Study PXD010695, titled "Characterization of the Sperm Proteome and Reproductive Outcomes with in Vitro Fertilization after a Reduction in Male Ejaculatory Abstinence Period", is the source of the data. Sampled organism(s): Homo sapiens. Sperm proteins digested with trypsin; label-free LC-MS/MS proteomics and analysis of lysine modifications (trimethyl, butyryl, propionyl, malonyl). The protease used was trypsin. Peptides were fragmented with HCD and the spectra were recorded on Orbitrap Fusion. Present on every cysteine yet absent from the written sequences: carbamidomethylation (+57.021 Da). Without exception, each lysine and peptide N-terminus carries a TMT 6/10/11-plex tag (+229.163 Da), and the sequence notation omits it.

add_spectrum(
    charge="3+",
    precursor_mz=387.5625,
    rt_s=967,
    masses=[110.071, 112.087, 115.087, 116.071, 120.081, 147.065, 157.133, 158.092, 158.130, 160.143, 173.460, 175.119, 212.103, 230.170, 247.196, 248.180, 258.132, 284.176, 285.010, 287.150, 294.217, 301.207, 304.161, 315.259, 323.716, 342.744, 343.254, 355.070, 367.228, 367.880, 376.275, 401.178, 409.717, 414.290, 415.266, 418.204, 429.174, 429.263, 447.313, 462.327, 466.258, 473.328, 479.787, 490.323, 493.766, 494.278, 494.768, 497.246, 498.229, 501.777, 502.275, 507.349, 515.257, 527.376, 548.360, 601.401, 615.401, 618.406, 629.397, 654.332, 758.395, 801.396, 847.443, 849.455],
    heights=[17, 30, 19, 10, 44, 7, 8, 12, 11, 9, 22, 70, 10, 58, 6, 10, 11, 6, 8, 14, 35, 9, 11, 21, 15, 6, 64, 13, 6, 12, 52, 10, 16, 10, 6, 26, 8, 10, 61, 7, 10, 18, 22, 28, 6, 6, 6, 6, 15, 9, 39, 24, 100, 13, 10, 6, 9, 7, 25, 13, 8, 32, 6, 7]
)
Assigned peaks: 175.119 y1, 304.161 y2, 418.204 y3, 515.257 y4, 258.132 y4++, 409.717 y6++, 343.254 b1, 490.323 b2, 323.716 b3++, 429.263 b5++, 158.092 y1-NH3, 401.178 y3-NH3, 497.246 y4-H2O, 498.229 y4-NH3, 654.332 y5-NH3, 801.396 y6-NH3, 629.397 b3-NH3, 315.259 a1, 462.327 a2, 212.103 PN internal, 112.087 imm R-NH3, 120.081 imm F, 230.170 whole tag
Rank 1: LFRPNER (confidence 99%)
Modifications: only the fixed ones
Molecular formula: C49[13C]4H86N15[15N]O13
Mass error: -0.7 ppm
Bond coverage: 6 of 6
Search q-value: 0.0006
From protein: Neutrophil cytosol factor 2 (NCF2, P19878)
Position in protein: 182-188
Neutral mass: 1159.666 Da